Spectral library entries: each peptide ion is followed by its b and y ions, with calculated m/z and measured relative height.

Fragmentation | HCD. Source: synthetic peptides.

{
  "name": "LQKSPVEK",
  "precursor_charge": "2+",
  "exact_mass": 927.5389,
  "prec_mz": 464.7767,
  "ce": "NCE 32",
  "peak_mz": [147.113, 242.150, 276.155, 472.277, 559.309, 687.404],
  "height": [24, 34, 9, 30, 50, 100],
  "annotation": ["y1", "b2", "y2", "y4", "y5", "y6"]
}

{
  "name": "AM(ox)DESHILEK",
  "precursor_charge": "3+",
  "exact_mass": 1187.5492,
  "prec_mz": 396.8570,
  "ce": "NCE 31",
  "peak_mz": [147.113, 219.080, 276.155, 320.195, 363.711, 389.239, 428.232, 485.746, 502.324, 639.382, 726.414],
  "height": [100, 7, 33, 9, 30, 57, 10, 62, 41, 16, 39],
  "annotation": ["y1", "b2", "y2", "y5++", "y6++", "y3", "y7++", "y8++", "y4", "y5", "y6"]
}

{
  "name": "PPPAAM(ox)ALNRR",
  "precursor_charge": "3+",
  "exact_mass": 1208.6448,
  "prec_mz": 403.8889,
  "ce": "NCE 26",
  "peak_mz": [175.119, 195.113, 424.232, 459.751, 508.277, 556.803, 629.384],
  "height": [6, 6, 3, 9, 100, 70, 1],
  "annotation": ["y1", "b2", "y7++", "y8++", "y9++", "y10++", "y5"]
}

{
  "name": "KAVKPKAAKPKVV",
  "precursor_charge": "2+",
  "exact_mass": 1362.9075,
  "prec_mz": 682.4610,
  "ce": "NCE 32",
  "peak_mz": [299.208, 427.303, 442.302, 524.355, 574.387, 582.895, 618.414, 623.922, 723.488, 922.620, 937.619],
  "height": [59, 47, 39, 21, 61, 18, 23, 100, 16, 47, 88],
  "annotation": ["b3", "b4", "y4", "b5", "b11++", "y11++", "y12++", "b12++", "b7", "b9", "y9"]
}